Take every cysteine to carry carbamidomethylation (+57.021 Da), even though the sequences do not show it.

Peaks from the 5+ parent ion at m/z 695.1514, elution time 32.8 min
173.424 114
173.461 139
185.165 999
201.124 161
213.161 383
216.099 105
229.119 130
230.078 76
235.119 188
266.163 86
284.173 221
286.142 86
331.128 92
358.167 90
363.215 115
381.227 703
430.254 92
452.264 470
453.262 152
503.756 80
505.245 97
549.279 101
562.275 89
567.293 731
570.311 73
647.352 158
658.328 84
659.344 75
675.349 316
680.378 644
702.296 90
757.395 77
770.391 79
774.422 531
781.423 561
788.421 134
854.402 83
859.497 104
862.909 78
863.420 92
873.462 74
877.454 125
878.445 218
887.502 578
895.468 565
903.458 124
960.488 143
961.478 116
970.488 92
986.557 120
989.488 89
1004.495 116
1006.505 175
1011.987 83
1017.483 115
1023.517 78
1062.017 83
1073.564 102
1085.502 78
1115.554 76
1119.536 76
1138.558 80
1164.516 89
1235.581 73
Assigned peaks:
- y2+ +HK, 284.173
- y3+ +P, 381.227
- y4+ +A, 452.264
- y5+ +D, 567.293
- y6+ +L, 680.378
- y7+ +T, 781.423
- y8+ +N, 895.468
- y9+ +Q, 1023.517
- y10+ +D, 1138.558
- y15++, 862.909
- b2+ +VL, 213.161
- b7+, 774.422
- b8+ +I, 887.502
- y2-H2O+, 266.163
- y3-H2O+, 363.215
- y5-H2O+, 549.279
- y8-H2O+, 877.454
- y8-NH3+, 878.445
- y9-NH3+, 1006.505
- y9-NH3++, 503.756
- y11-NH3+, 1235.581
- y15-NH3++, 854.402
- y18-NH3++, 1011.987
- y19-NH3++, 1085.502
- b7-NH3+, 757.395
- a2+, 185.165
- int. VE-CO, 201.124
- int. TN, 216.099
- int. VE, 229.119
- int. ND, 230.078
- int. PH, 235.119
- int. VEG, 286.142
- int. TND, 331.128
- int. NDKF, 505.245
Call: VLNDKFGIVEGLM[Oxidation]TTIHAYTNDQNTLDAPHK [probable, 90%]
Modifications: oxidation on M13 | Formula: C152H239N41O50S | Theoretical neutral mass: 3470.7140 Da | Explained intensity: 73% | Cleavages seen: 13 of 30 | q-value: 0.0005 | Protein: Glyceraldehyde-3-phosphate dehydrogenase (gap, D5RAR0) | Residues: 162-192 | Protein's organism: Fusobacterium nucleatum | Observed mass: 3470.721 Da | Order taken from the database: V1-L2, N3-G7, V9-I16, H17-N21, H30-K31

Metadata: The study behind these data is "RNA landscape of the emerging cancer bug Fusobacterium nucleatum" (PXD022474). The analysed material came from Fusobacterium nucleatum subsp. nucleatum ATCC 23726. Proteins alkylated, acetone precipitated and trypsin digested; peptides desalted and analysed by nano LC-MS/MS on an Orbitrap Fusion with PicoView ion source. Experimental condition: strain: ATCC 23726. Digested with trypsin. MS2 spectra: HCD, acquired on Orbitrap Fusion.